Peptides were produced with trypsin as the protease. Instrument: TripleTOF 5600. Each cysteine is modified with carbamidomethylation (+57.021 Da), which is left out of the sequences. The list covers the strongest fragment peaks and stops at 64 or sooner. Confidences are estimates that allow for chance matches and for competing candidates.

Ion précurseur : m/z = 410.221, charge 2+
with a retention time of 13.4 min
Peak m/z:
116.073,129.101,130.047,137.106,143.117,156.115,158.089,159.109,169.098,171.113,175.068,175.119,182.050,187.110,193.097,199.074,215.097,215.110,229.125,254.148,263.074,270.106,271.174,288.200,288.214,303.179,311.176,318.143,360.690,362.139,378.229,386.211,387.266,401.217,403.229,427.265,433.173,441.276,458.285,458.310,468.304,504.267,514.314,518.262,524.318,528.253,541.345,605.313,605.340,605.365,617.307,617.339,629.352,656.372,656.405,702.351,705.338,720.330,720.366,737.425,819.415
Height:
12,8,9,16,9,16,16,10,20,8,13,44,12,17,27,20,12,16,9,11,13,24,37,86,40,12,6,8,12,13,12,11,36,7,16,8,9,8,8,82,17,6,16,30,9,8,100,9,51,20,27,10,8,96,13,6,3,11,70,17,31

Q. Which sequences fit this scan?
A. VDM(+15.99)AVLR 0.99

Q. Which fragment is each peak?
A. 175.119 (y1) | 288.200 (y2) | 387.266 (y3) | 458.310 (y4) | 605.340 (y5) | 303.179 (y5 2+) | 720.366 (y6) | 360.690 (y6 2+) | 215.097 (b2) | 362.139 (b3) | 433.173 (b4) | 158.089 (y1-NH3) | 271.174 (y2-NH3) | 441.276 (y4-NH3) | 541.345 (y5-CH4SO) | 656.372 (y6-CH4SO) | 702.351 (y6-H2O) | 187.110 (a2) | 401.217 (parent-H2O 2+) | 318.143 (int. M(+15.99)AV)

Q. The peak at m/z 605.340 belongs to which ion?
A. The signal at m/z 605.340 corresponds to y5, namely the last 5 residues (MAVLR), charge 1+.